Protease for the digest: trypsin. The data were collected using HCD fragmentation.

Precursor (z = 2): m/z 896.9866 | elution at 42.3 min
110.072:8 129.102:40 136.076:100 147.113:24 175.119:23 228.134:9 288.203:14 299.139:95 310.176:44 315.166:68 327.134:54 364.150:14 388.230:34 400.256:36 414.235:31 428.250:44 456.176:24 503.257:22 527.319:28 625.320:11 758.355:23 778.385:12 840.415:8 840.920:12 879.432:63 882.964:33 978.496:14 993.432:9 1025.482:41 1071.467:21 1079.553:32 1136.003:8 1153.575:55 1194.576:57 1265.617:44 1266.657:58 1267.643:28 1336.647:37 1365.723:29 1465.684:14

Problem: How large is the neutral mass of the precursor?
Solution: The calculation (m/z − 1.00728) × 2 returns 1791.959 Da.

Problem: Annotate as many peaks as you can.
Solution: 147.113 y1 +K, 310.176 y2 +Y, 625.320 y5 +SEV, 1025.482 y9, 1153.575 y10 +K, 1266.657 y11 +I, 1365.723 y12 +V, 315.166 b3 +ISN, 428.250 b4 +I, 527.319 b5 +V, 129.102 y1-H2O, 400.256 a4, 414.235 int(SNIV), 136.076 imm(Y)

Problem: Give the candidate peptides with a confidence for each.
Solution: ISNIVIKDDVASEVYK
Confidence in the match: 0.99
Alternative assignments: -
Probable second peptide in the scan: YYEAADTVTQFDNVR/2 at m/z 896.41, with 175.119 y1, 327.134 b2, 388.230 y3, 456.176 b3, 503.257 y4, 778.385 y6, 879.432 y7, 978.496 y8, 1079.553 y9, 1194.576 y10, 1265.617 y11, 1336.647 y12, 1465.684 y13